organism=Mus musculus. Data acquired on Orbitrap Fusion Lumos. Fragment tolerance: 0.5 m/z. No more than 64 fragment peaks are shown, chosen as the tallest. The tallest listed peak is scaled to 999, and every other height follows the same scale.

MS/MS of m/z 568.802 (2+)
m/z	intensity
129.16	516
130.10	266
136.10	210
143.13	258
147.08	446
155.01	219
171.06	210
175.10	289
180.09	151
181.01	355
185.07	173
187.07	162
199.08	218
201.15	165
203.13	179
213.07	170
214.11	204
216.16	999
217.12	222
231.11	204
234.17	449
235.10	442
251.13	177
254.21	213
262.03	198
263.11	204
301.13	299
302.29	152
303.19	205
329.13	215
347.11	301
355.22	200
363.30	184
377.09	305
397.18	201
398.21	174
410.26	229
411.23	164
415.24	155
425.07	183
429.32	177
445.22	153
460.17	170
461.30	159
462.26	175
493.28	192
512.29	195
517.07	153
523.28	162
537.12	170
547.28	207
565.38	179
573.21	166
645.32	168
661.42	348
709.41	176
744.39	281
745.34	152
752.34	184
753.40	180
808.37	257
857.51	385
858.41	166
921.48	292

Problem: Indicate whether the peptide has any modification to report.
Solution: Yes, record oxidation on M4.

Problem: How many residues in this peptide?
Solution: Residues: 10.

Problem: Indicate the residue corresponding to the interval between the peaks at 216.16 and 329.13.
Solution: Observed 112.97, residue mass 113.08, matched to leucine or isoleucine (L/I).

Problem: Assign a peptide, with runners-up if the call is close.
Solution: SQIM(+15.99)NSLLSK (0.99)

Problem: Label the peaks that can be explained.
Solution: 147.08 is y1, 234.17 is y2, 347.11 is y3, 460.17 is y4, 547.28 is y5, 661.42 is y6, 808.37 is y7, 921.48 is y8, 216.16 is b2, 329.13 is b3, 129.16 is y1-H2O, 199.08 is b2-NH3, 573.21 is b5-NH3, 301.13 is a3

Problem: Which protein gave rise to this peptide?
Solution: Interferon-induced very large GTPase 1 (Gvin1, Q80SU7), residues 1072 to 1081.

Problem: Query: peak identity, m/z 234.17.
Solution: That peak, m/z 234.17, is y2: the last 2 residues (SK), charge 1+.

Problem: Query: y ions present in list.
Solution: y1, y2, y3, y4, y5, y6, y7 and y8.

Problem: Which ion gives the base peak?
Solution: m/z 216.16 represents b2, namely the first 2 residues (SQ), charge 1+.